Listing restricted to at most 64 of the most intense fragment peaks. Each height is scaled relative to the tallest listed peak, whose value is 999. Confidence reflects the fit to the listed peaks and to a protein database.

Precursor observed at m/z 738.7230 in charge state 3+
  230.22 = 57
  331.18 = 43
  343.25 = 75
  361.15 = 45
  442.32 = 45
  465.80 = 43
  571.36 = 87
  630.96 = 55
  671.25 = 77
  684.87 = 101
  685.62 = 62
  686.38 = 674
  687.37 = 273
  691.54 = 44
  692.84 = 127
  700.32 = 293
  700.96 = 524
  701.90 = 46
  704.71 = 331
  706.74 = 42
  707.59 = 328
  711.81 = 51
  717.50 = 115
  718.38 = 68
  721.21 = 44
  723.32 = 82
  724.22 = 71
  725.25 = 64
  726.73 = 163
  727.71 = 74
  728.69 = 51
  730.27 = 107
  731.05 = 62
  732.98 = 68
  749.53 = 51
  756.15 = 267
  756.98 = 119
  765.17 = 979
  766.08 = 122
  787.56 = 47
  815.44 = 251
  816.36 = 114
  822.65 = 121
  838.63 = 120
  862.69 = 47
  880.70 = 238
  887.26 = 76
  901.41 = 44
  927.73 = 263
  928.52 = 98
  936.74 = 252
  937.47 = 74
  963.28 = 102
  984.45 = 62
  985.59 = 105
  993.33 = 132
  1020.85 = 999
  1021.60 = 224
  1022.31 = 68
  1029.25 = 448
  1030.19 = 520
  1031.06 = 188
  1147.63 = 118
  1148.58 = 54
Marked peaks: 1020.85 (b13^2); 765.17 (y10^2); 686.38 (b4); 700.32 (y9^2 or y5-H2O); 687.37 (b4 M+1); 927.73 (b11^2 or y13-H2O^2); 936.74 (y13^2); 815.44 (b5); 692.84 (b8^2); 822.65 (y11^2); 816.36 (b5 M+1); 963.28 (b12^2); 571.36 (b3); 887.26 (y12^2); 732.98 (prec-H2O^3); 442.32 (b2); 361.15 (y3)
Likeliest peptide: [TMT6plex]-IVEDEPNK[TMT6plex]IC[Nethylmaleimide]EADR (0.99)
Modified residues: a TMT 6/10/11-plex tag on the N-terminus, a TMT 6/10/11-plex tag on K8 and N-ethylmaleimide on C10
Bonds covered: 9 of 13
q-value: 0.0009
Source protein: Exportin-2 (Cse1l, Q9ERK4)
Organism: Mus musculus
Precursor neutral mass: 2213.147 Da
Order not fixed by the main ion series: P6-K8, I9-E11

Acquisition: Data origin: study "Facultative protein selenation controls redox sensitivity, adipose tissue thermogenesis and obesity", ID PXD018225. In terms of species, the sample is from Mus musculus. The study developed a mass spectrometric method to detect selenium incorporated into proteins in place of sulfur, focusing on thermogenic adipose tissue in mice. It examined facultative selenocysteine incorporation at cysteine sites such as UCP1 C253 and the effect of dietary selenium supplementation. Proteins were subjected to digestion with trypsin. The measurements used LTQ Orbitrap Velos as the mass spectrometer and CID for fragmentation. Fragments were measured at unit resolution, so match them within 0.5 m/z.